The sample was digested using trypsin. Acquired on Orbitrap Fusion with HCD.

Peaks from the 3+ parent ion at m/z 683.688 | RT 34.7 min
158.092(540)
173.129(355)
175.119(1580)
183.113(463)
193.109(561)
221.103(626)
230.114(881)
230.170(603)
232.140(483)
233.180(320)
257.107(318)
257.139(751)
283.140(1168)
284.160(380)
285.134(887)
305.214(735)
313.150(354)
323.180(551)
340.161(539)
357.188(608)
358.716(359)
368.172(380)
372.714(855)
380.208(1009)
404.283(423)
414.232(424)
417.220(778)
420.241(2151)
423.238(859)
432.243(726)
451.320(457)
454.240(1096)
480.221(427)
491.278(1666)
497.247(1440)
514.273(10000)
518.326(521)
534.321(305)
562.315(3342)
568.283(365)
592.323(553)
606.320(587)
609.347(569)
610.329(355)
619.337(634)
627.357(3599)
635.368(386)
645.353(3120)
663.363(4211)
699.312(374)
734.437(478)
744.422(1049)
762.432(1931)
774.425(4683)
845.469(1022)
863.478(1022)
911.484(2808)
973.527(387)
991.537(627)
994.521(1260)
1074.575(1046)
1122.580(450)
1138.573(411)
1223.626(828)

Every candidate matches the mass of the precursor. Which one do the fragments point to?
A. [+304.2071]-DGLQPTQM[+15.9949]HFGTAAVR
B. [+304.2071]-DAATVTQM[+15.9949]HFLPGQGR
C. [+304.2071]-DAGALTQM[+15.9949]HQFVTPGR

Answer: B

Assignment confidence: very strong
Labelled peaks: y1 175.119, y2 232.140, y4 417.220, y5 514.273, y6 627.357, y7 774.425, y8 911.484, b1 420.241, b2 491.278, b3 562.315, b4 663.363, b5 762.432, b6 863.478, b7 991.537, b8 1138.573, y1-NH3 158.092, y5-NH3 497.247, y6-NH3 610.329, y9-CH4SO 994.521, y10-CH4SO 1122.580, y11-CH4SO 1223.626, b4-H2O 645.353, b5-H2O 744.422, b6-H2O 845.469, b7-H2O 973.527, b8-CH4SO 1074.575, a3 534.321, a4 635.368, a5 734.437, internal TQ 230.114, internal HF-CO 257.139, internal PGQ 283.140, internal HF 285.134, internal PGQG 340.161, intact tag 305.214